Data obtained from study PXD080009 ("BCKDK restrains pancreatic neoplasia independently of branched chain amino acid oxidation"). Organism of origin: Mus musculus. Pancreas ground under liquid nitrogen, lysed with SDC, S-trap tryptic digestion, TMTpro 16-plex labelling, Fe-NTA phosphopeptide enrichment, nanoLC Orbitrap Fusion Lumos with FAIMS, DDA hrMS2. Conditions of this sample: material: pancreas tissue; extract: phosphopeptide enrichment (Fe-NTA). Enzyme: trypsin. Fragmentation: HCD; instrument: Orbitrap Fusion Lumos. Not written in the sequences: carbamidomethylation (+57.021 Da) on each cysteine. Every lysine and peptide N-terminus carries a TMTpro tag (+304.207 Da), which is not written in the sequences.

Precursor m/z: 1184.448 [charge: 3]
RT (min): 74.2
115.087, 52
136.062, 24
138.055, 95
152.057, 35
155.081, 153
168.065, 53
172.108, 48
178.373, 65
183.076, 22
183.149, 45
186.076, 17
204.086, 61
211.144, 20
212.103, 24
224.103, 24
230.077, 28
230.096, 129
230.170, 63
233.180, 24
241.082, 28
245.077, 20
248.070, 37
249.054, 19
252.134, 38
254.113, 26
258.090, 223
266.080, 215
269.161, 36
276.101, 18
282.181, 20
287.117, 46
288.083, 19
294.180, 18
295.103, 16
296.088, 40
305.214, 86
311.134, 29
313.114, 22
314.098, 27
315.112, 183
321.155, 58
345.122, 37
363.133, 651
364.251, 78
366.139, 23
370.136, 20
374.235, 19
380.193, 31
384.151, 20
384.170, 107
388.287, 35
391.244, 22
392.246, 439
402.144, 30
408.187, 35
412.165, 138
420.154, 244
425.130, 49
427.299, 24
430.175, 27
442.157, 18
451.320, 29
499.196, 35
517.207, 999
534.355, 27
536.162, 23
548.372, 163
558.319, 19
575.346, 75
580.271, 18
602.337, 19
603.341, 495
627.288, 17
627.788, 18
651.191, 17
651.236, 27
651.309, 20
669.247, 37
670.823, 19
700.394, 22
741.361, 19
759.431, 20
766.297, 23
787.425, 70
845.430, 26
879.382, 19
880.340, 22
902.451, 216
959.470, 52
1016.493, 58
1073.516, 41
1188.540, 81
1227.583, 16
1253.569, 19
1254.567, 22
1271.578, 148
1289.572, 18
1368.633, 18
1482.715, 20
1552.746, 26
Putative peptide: SPNPSDGGGDT[Phospho]PLAQS[Phospho]DEEDGDDGGAEPGPCS
Confidence in the match: firm
Close rivals: -
Formula: C128[13C]7H206N36[15N]2O68P2S
Theoretical neutral mass: 3550.3201 Da
Intensity explained: 72%
Bond coverage: 13 of 31
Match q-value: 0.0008
Protein: Dysbindin domain-containing protein 2 (Dbndd2, Q9CRD4)
Protein positions: 127-158
Organism: Mus musculus
Precursor neutral mass: 3550.322 Da
Peaks accounted for: 266.080 = y2, 363.133 = y3, 420.154 = y4, 517.207 = y5, 392.246 = b1, 603.341 = b3, 700.394 = b4, 787.425 = b5, 902.451 = b6, 959.470 = b7, 1016.493 = b8, 1073.516 = b9, 1188.540 = b10, 248.070 = y2-H2O, 345.122 = y3-H2O, 402.144 = y4-H2O, 499.196 = y5-H2O, 1271.578 = b11-H3PO4, 1368.633 = b12-H3PO4, 1552.746 = b14-H3PO4, 364.251 = a1, 575.346 = a3, 759.431 = a5, 155.081 = int(PG), 183.149 = int(PL-CO), 211.144 = int(PL), 212.103 = int(PN), 230.077 = int(DGG), 230.096 = int(PC-CO), 245.077 = int(DE), 252.134 = int(PGP), 258.090 = int(PC), 282.181 = int(PLA), 288.083 = int(DGD), 315.112 = int(GPC), 412.165 = int(PGPC), 305.214 = intact tag